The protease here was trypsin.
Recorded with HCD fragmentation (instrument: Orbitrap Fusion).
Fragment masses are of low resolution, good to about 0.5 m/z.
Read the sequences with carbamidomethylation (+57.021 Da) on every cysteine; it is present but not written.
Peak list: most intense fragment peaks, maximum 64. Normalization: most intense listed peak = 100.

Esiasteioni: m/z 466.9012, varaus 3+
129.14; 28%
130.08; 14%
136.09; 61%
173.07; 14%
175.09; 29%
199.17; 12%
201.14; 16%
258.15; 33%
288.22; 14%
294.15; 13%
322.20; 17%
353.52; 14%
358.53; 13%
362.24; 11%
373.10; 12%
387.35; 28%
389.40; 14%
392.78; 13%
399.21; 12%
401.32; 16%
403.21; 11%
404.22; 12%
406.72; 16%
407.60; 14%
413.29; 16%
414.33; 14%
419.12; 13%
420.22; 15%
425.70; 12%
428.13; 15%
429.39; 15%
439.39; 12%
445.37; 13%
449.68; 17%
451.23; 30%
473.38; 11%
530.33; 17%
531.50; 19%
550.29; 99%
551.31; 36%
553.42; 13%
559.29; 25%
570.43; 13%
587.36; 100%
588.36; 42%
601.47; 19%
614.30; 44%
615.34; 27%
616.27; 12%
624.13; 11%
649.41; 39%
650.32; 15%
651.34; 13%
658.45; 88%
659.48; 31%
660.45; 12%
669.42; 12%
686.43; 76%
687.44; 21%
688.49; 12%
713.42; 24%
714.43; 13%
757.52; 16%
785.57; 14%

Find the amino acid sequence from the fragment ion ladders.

Charge 3+ and m/z 466.9012 put the neutral mass of the precursor at 1397.682 Da.

y ladder (C-terminus first), start = water + proton (19.018):
y1 175.09: +156.07 = R
y2 322.20: +147.11 = possibly F, or M(+15.99)
y3 451.23: +129.03 = E
y4 614.30: +163.07 = Y
y5 713.42: +99.12 = V
Last y ion to MH+: 685.27 = a gap, left open

The b-ion series, read from the N-terminus, with a start of 1.007 (one proton):
b2 288.22: +287.21 = a gap (could be M + R, or T + W, in either order)
b3 401.32: +113.10 = L/I
b4 530.33: +129.01 = E
b5 587.36: +57.03 = G
b6 686.43: +99.07 = V
b7 785.57: +99.14 = V

These singly charged ions give only part of the sequence: [287.21 Da]LEGVVYE[147.11 Da]R. L = Leu or Ile.

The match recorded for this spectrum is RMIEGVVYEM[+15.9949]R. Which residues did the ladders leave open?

287.21 Da is RM, whose residues add up to 287.142.
147.11 Da is M[+15.9949], whose residues add up to 147.035.
Peptide mass: 1397.680 Da (calculated).

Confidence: near certain
Labelled peaks: 129.14 a1, 136.09 Y immonium, 175.09 y1, 201.14 b3²⁺, 288.22 b2, 294.15 b5²⁺, 322.20 y2, 401.32 b3, 406.72 y6²⁺, 451.23 y3, 530.33 b4, 587.36 b5, 588.36 b5 M+1, 614.30 y4, 686.43 b6, 687.44 b6 M+1, 713.42 y5, 714.43 y5 M+1, 785.57 b7